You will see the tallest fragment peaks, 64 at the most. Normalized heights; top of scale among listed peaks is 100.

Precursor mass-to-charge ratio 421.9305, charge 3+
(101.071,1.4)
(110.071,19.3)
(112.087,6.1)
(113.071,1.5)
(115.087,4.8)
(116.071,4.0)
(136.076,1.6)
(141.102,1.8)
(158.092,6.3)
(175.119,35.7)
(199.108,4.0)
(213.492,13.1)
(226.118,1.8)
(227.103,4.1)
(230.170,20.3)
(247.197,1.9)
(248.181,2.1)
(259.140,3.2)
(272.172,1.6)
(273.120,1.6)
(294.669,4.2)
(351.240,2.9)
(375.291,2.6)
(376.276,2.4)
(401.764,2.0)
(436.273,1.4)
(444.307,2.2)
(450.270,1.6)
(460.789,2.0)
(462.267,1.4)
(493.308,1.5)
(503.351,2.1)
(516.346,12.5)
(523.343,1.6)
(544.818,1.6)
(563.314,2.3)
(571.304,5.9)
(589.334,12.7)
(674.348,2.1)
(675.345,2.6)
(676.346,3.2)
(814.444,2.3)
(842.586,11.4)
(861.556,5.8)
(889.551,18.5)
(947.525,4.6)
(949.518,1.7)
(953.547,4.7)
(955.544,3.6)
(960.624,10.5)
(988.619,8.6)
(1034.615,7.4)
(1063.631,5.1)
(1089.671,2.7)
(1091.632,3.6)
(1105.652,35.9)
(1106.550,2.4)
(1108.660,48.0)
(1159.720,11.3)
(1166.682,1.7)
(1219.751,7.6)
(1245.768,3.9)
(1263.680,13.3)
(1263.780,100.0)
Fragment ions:
m/z 175.119: y1
m/z 462.267: y4
m/z 563.314: y5
m/z 460.789: y6++
m/z 351.240: b2++
m/z 401.764: b3++
m/z 889.551: b4
m/z 988.619: b5
m/z 1089.671: b6
m/z 158.092: y1-NH3
m/z 259.140: y2-NH3
m/z 436.273: b4-H2O++
m/z 861.556: a4
m/z 960.624: a5
m/z 1263.780: prec
m/z 112.087: imm. R-NH3
m/z 230.170: whole tag
Likeliest peptide: [+229.1629]-NK[+229.1629]TSVTR, 99%
PTMs: a TMT 6/10/11-plex tag on the N-terminus and a TMT 6/10/11-plex tag on K2
Formula: C48[13C]8H100N14[15N]2O16
Theoretical neutral mass: 1262.7712 Da
Error: -1.2 ppm
Explained intensity: 44%
Bonds covered: 6 of 6
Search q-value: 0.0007
From protein: Ubiquitin carboxyl-terminal hydrolase 10 (USP10, Q14694)
Precursor neutral mass: 1262.770 Da

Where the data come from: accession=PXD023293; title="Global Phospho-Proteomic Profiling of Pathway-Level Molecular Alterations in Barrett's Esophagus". The sample under study is from Homo sapiens. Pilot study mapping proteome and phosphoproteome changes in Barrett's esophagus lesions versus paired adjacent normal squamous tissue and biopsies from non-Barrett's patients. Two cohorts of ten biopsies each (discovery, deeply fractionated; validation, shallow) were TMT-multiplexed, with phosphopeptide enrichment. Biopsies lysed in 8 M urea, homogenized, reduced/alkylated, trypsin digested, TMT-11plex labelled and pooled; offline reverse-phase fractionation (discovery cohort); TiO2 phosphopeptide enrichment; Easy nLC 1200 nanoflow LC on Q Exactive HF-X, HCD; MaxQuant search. Sample conditions: material: esophageal biopsy; multiplexed: Barrett's esophagus, paired adjacent normal and non-Barrett's control biopsies. Protease for the digest: trypsin. Source instrument: Q Exactive HF-X. Peaks come from MaxQuant's processed lists, in which most multiply charged fragments are given as 1+.